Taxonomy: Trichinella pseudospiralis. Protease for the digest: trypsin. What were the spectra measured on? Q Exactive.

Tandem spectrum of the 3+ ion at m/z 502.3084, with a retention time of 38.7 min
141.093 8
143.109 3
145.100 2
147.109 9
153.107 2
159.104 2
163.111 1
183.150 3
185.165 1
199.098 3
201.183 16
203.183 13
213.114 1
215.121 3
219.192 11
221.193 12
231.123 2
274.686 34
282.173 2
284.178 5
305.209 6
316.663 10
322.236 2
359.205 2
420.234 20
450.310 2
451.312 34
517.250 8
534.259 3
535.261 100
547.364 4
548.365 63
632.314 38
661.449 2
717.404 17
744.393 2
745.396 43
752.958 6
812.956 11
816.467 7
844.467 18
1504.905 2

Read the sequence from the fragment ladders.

The precursor ion (m/z 502.3084, charge 3+) has a neutral mass of 1503.903 Da.

y ions in order from the C-terminus, measured from water plus a proton (19.018):
y1 451.312: +432.294 = K(+304.21)
y2 548.365: +97.053 = P
y3 661.449: +113.084 = L/I
Whole peptide (MH+) minus the last y ion: 843.46 = residues left unassigned

b fragments, read from the N-terminus, starting with one proton (1.007):
b1 420.234: +419.227 = D with the terminal +304.21
b2 535.261: +115.027 = D
b3 632.314: +97.053 = P
b4 745.396: +113.082 = L/I
b5 844.467: +99.071 = V
Delta mass, final b ion to full peptide (MH+ minus water): 642.43 = residues left unassigned

The peptide [+304.2054]-DDPIVLPK[+304.2054] is the match, with a theoretical mass of 1503.912 Da. Caveat: nothing in these steps tells L from I.

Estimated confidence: near certain, 99%
Peaks accounted for:
| m/z | ion |
|---|---|
| 451.31 | y1 |
| 548.37 | y2 |
| 274.69 | y2²⁺ |
| 661.45 | y3 |
| 420.23 | b1 |
| 535.26 | b2 |
| 632.31 | b3 |
| 745.40 | b4 |
| 844.47 | b5 |
| 517.25 | b2-H2O |
| 717.40 | a4 |
| 816.47 | a5 |
| 752.96 | p²⁺ |
| 1504.91 | p |
| 305.21 | whole tag |